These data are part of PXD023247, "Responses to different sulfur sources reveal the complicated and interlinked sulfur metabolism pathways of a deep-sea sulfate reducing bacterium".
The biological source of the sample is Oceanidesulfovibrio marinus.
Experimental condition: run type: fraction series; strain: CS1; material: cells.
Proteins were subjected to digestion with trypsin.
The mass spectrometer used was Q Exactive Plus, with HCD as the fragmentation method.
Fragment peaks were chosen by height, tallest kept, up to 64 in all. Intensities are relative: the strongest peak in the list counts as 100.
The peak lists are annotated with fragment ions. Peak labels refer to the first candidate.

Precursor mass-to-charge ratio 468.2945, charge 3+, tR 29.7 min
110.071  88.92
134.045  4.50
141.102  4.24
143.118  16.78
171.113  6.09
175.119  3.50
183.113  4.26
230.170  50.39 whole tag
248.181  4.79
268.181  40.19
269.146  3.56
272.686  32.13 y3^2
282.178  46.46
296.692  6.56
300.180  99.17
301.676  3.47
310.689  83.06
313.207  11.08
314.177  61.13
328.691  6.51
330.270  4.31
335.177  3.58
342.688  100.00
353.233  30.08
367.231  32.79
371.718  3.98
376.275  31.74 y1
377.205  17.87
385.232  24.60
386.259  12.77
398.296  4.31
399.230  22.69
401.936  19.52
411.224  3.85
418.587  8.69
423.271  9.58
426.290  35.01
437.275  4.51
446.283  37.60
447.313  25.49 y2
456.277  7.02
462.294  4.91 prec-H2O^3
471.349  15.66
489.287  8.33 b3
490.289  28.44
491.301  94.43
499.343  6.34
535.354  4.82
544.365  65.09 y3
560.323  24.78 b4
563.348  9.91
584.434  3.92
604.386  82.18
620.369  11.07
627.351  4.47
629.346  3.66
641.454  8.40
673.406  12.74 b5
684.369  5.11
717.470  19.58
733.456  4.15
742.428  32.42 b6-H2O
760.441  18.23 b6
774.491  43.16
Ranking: {"[TMT6plex]-GTTALSVPAK[TMT6plex]": "secure, 99%"}
Calculated monoisotopic mass: 1401.8597 Da
Precursor error: +1.4 ppm
Cleavages seen: 7 of 9
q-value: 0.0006
Measured neutral mass: 1401.862 Da
Order taken from the database: G1-T3
Looks chimeric with: [TMT6plex]-M[Oxidation]LHGLLK[TMT6plex]D, charge 3, m/z 467.62; its peaks: y1 134.045, b2 490.289, y2 491.301, y3 604.386, b3 627.351, b4 684.369, y4 717.470, y5 774.491